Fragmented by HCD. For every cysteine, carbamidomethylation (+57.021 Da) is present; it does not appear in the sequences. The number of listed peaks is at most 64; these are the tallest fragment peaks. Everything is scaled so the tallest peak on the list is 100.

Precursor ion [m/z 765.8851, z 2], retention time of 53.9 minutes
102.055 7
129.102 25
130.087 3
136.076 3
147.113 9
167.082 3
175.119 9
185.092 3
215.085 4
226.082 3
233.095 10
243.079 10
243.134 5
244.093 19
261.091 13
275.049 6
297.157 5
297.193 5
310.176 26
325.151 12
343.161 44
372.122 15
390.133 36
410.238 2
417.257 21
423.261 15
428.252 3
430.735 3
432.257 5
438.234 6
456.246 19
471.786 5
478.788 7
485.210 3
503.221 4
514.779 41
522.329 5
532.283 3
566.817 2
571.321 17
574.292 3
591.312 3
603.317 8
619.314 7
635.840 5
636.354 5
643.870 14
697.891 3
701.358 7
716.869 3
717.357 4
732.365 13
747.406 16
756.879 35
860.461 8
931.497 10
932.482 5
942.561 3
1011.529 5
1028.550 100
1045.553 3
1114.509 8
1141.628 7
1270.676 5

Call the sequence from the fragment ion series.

The neutral mass of the precursor (m/z 765.8851, 2+) is 1529.756 Da.

With water plus a proton (19.018) as the starting point, the y ladder from the C-terminus reads:
y1 175.119: +156.101 = R
y3 417.257: +242.138 = a gap that fits E + L/I, or K + N (order open)
y4 532.283: +115.026 = D
y5 603.317: +71.034 = A
y6 732.365: +129.048 = E
y7 860.461: +128.096 = K
y8 931.497: +71.036 = A
y9 1028.550: +97.053 = P
y10 1141.628: +113.078 = L/I
y11 1270.676: +129.048 = E
From the final y ion to the whole peptide (MH+): 260.09 = a gap that fits E + M (order open)

In the b series, reading runs from the N-terminus and begins at a proton (1.007):
b2 261.091: +260.084 = a gap that fits E + M (order open)
b3 390.133: +129.042 = E
b4 503.221: +113.088 = L/I
b 1114.509: +611.288 = an unread stretch
Taking water and the last b ion from MH+ leaves 398.24 = an unread stretch

The steps fix (260.084 Da)ELPAKEAD(242.138 Da)R, where a mass stands for residues that they leave open. L is written for L/I.

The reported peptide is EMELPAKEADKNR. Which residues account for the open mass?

The gap of 260.084 is EM, calculated 260.083.
The gap of 242.138 is KN, calculated 242.138.
Calculated mass 1529.751 Da; observed 1529.756 Da.

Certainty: secure, 99%
Assignments: a1 = 102.055, y1 = 175.119, a2 = 233.095, b2-H2O = 243.079, int EL = 243.134, b2 = 261.091, int PAK = 297.193, b3-H2O = 372.122, b3 = 390.133, y3 = 417.257, y7^2+ = 430.735, b4-H2O = 485.210, b4 = 503.221, y9^2+ = 514.779, y4 = 532.283, y10^2+ = 571.321, y5 = 603.317, y11^2+ = 635.840, y12^2+ = 701.358, y6 = 732.365, parent-H2O^2+ = 756.879, y7 = 860.461, y8 = 931.497, y9-NH3 = 1011.529, y9 = 1028.550, b10 = 1114.509, y10 = 1141.628, y11 = 1270.676